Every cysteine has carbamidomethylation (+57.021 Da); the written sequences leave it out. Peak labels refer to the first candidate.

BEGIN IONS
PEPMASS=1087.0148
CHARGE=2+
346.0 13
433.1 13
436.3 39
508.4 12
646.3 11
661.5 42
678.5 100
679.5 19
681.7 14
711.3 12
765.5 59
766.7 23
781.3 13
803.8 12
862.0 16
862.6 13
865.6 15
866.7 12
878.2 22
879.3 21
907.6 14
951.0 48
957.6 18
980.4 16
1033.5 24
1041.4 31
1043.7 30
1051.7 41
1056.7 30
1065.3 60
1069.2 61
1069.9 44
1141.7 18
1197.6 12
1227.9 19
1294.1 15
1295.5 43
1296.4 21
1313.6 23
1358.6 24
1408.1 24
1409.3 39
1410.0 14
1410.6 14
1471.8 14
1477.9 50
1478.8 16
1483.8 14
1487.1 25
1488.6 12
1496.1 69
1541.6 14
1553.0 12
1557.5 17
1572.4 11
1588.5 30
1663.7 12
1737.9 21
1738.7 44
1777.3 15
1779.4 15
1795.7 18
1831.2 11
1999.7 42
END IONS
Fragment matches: 436.3 -> y4+ | 678.5 -> y7+ +GNA | 765.5 -> y8+ +S | 1358.6 -> y13+ | 1588.5 -> y15+ +TE | 1033.5 -> b10+ | 1295.5 -> b12+ +DM(ox) | 1553.0 -> b15+ +LSG | 1737.9 -> b17+ +NA | 679.5 -> y7+ isotope | 766.7 -> y8+ isotope | 1296.4 -> b12+ isotope
Best candidate: (ac)-AGTLSITEFADM(ox)LSGNAGGFR
Posterior probability: 0.40
Runners-up: another sequence or form [0.60]

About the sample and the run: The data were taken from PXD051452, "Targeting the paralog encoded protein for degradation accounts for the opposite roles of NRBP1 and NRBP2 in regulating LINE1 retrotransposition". The specimen is from Homo sapiens. Sample details: strain: MCF-7; material: cells; extract: immunoprecipitate, in-gel trypsin digest. The digest was prepared with trypsin. The fragment scans are low resolution (about ±0.5 m/z).